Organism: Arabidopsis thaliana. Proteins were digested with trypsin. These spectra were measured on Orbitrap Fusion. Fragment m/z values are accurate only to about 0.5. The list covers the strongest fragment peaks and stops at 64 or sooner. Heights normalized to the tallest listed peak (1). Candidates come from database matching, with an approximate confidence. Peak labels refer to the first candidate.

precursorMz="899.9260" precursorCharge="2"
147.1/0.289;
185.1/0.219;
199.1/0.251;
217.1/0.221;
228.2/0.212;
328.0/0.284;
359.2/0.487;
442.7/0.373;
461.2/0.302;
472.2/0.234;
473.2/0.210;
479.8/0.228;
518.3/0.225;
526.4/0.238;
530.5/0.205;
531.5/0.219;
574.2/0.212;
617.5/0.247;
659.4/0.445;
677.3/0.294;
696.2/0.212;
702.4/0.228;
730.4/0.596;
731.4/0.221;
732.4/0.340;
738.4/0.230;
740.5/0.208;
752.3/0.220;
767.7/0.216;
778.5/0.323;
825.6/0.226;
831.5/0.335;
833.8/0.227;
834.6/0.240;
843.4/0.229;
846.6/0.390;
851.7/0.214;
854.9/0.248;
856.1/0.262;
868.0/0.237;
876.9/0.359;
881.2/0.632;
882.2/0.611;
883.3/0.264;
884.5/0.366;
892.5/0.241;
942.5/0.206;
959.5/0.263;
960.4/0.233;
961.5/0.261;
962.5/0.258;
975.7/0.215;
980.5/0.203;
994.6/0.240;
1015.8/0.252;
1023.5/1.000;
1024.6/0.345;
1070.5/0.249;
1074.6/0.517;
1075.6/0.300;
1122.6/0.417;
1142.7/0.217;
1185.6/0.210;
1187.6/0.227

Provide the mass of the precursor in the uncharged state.
The calculation (m/z − 1.00728) × 2 returns 1797.837 Da.

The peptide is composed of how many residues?
Residue count: 15.

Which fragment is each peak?
147.1 = y1, 199.1 = b2-H2O, 217.1 = b2, 228.2 = y2-H2O, 328.0 = b3-H2O, 359.2 = y3, 461.2 = b4, 472.2 = y4, 677.3 = b6, 732.4 = y6, 843.4 = y7-NH3, 1023.5 = y8, 1024.6 = y8 M+1, 1122.6 = y9

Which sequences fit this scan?
  DTEDDTVYQEMILVK [almost certain]

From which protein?
RanBP2-type domain-containing protein (At1g48570, A0A178W414), residues 81 to 95; it is shared, with other genes numbering 1.

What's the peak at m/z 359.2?
That's y3 at m/z 359.2, in other words the last 3 residues (LVK), charge 1+.